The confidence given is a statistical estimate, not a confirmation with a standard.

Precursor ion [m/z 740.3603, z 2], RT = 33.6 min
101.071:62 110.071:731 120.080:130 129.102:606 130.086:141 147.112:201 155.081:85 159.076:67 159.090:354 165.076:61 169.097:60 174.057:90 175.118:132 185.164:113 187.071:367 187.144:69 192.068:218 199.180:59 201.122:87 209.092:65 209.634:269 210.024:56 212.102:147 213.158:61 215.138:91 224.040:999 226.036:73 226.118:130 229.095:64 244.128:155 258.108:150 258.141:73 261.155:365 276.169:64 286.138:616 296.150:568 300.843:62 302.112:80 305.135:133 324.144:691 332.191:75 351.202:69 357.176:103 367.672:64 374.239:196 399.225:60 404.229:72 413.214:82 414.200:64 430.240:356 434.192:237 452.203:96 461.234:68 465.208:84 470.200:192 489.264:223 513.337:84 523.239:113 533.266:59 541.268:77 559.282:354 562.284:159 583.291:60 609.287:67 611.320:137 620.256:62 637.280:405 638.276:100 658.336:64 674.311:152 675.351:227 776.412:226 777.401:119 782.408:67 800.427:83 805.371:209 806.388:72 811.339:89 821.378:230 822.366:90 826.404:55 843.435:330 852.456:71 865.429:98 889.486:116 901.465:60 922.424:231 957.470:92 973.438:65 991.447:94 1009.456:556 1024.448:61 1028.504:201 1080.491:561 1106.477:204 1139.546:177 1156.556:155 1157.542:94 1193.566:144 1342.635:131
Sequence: HWQANPAWDLNK (prob. 99%)
Modified residues: none
Chemical formula: C68H94N20O18
Calculated monoisotopic mass: 1478.7055 Da
Precursor mass error: +0.4 ppm
Cleavages seen: 11 of 11
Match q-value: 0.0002
Neutral mass: 1478.706 Da
Stretches of unproven order: none
Interpreted peaks: 101.071 imm. Q, 110.071 imm. H, 129.102 y1-18, 130.086 y1-17, 147.112 y1, 159.090 imm. W, 244.128 y2-17, 261.155 y2, 296.150 a2, 324.144 b2, 367.672 b6^2+, 374.239 y3, 413.214 y7-18^2+, 434.192 b3-18, 452.203 b3, 470.200 internal PAWD, 489.264 y4, 523.239 b4, 609.287 a5, 620.256 b5-17, 637.280 b5, 675.351 y5, 805.371 b7, 826.404 y7-17, 843.435 y7, 957.470 y8, 973.438 b8-18, 991.447 b8, 1028.504 y9, 1106.477 b9, 1139.546 y10-17, 1156.556 y10, 1342.635 y11

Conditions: For digestion, trypsin was used. Instrument used: Q Exactive HF.